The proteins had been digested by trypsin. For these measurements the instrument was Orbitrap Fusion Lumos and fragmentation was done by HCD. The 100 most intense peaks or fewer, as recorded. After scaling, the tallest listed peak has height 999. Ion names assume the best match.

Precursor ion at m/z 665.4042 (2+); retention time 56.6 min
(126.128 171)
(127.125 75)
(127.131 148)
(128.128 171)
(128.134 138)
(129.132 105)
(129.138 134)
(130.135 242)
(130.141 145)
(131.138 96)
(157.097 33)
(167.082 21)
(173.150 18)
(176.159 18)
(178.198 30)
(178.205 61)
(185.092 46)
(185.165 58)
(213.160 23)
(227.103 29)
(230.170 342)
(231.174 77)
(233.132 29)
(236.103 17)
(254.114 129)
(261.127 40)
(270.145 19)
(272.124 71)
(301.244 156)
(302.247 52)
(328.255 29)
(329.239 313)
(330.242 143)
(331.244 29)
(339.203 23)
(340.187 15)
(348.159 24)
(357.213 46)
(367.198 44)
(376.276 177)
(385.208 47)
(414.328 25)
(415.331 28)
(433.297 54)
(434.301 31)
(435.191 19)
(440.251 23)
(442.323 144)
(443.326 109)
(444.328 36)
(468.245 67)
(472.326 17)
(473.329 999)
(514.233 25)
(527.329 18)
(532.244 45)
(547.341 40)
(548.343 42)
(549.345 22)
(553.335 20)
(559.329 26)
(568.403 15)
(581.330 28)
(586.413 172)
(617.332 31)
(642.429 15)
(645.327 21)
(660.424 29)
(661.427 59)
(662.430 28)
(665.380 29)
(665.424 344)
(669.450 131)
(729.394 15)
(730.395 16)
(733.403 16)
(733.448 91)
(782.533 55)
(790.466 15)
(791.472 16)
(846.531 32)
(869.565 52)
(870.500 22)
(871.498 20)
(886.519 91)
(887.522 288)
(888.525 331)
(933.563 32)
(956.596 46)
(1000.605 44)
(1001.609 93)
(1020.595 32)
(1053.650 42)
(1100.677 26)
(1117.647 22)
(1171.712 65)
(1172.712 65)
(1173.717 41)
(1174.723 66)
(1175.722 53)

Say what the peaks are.
376.28 → y1
473.33 → y2
586.41 → y3
733.45 → y4
846.53 → y5
933.56 → y6
1020.60 → y7
1117.65 → y8
559.33 → y8^2
213.16 → b2
568.40 → y3-18
669.45 → y4-64
782.53 → y5-64
869.57 → y6-64
956.60 → y7-64
1053.65 → y8-64
527.33 → y8-64^2
185.17 → a2
254.11 → internal PSS-18
272.12 → internal PSS
348.16 → internal SLM[Oxidation]
385.21 → internal LPSS
435.19 → internal SSLM[Oxidation]
532.24 → internal PSSLM[Oxidation]
645.33 → internal PSSLM[Oxidation]L
230.17 → cleaved tag
126.13 → reporter ion
127.13 → reporter ion
127.13 → reporter ion
128.13 → reporter ion
128.13 → reporter ion
129.13 → reporter ion
129.14 → reporter ion
130.14 → reporter ion
130.14 → reporter ion
131.14 → reporter ion
231.17 → cleaved tag isotope

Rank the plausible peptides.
{"VLPSSLM[Oxidation]LPK[TMT6plex]": "firm"}

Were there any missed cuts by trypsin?
No site was missed.

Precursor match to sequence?
The calculated m/z is 665.4043, so the error is -0.2 ppm.